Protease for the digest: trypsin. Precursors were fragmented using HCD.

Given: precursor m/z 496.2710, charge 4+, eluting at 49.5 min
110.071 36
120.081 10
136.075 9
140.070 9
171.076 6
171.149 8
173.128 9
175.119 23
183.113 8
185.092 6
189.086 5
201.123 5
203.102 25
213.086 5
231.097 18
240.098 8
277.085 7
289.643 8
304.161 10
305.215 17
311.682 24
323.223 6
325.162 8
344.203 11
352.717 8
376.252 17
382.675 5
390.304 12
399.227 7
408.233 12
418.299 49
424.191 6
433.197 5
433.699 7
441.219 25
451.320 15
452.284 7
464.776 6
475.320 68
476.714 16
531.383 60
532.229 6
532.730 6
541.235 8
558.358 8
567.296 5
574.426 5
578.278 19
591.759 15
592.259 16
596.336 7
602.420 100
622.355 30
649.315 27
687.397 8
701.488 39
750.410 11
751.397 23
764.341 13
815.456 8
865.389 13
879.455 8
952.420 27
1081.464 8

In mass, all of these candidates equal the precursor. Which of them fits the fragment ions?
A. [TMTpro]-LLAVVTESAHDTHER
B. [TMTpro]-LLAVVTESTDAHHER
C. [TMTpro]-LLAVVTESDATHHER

[TMTpro]-LLAVVTESTDAHHER, option B. Count the b and y ions that match: 14 for A, 20 for B and 16 for C.

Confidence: 99%
Fragment matches:
602.42  b3
531.38  b2
418.30  b1
701.49  b4
110.07  H immonium
649.32  y5
952.42  y8
441.22  y3
203.10  int TE-CO
175.12  y1
578.28  y4
231.10  int TE
305.22  cleaved tag
592.26  y10^2+ 13C
476.71  y8^2+
591.76  y10^2+
764.34  y6
865.39  y7
390.30  a1
304.16  y2
173.13  int VT-CO
183.11  int VT-H2O
289.64  y4^2+
541.24  y9^2+
1081.46  y9
325.16  y5^2+
532.73  y9-H2O^2+ 13C
532.23  y9-H2O^2+
171.08  int ST-H2O
424.19  y3-NH3
201.12  int VT
382.68  y6^2+
213.09  int TE-H2O
574.43  a3
433.20  y7^2+
189.09  int ST